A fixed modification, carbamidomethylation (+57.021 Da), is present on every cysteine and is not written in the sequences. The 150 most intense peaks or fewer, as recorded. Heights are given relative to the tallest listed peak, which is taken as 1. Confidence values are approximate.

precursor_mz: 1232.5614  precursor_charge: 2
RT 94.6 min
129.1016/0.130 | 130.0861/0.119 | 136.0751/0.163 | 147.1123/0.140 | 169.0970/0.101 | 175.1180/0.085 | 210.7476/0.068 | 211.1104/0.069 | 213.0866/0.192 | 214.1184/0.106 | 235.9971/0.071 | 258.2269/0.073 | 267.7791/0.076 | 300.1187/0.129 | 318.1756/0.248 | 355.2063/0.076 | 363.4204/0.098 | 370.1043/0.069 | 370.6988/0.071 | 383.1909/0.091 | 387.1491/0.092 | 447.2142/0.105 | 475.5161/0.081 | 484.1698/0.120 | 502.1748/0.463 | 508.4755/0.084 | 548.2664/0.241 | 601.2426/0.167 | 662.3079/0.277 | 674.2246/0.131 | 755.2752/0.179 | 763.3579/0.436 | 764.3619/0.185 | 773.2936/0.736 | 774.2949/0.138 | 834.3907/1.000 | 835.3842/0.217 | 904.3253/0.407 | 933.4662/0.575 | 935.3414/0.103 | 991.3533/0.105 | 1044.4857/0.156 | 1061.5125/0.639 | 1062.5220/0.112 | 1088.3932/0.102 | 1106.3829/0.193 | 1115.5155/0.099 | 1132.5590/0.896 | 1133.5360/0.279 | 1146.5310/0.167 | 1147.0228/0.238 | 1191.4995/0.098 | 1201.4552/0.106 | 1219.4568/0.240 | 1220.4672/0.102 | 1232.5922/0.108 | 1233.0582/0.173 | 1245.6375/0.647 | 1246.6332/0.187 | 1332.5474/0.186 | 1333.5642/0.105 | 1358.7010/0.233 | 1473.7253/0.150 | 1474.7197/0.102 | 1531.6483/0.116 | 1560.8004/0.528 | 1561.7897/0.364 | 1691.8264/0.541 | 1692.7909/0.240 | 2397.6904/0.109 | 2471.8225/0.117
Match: GDPDSSDVMSDILAQVATNTEGNK
ID confidence: 99%
Mods: none
Formula: C99H162N28O43S
Mass error: +0.5 ppm
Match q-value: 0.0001
Species: Marchantia polymorpha
Identified fragments:
ion	m/z
y1	147.1123
y3	318.1756
y4	447.2142
y5	548.2664
y6	662.3079
y7	763.3579
y8	834.3907
y9	933.4662
y10	1061.5125
y11	1132.5590
y12	1245.6375
y13	1358.7010
y14	1473.7253
y15	1560.8004
y16	1691.8264
y22++	1146.5310
b7	674.2246
b8	773.2936
b9	904.3253
b10	991.3533
b11	1106.3829
b12	1219.4568
b13	1332.5474
b15	1531.6483
y1-H2O	129.1016
y1-NH3	130.0861
y10-NH3	1044.4857
y11-NH3	1115.5155
b8-H2O	755.2752
b11-H2O	1088.3932
b12-H2O	1201.4552
int. DP	213.0866
int. PDS	300.1187
int. PDSS	387.1491
int. PDSSD	502.1748
int. PDSSDV	601.2426
y7 iso1	764.3619
b8 iso1	774.2949
y10 iso1	1062.5220
y22++ iso1	1147.0228
b12 iso1	1220.4672
y12 iso1	1246.6332
y14 iso1	1474.7197

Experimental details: The sample was obtained from Marchantia polymorpha. The sample: run type: fraction series; material: thallus with rhizoids; pooled conditions: Tak-1, Tak-2, Mpfer-1, Mpmri-1; extract: strong cation exchange fractionation; fraction: SCX fraction 5. Digestion: trypsin. Fragmentation was carried out by HCD, with Q Exactive Plus as the instrument.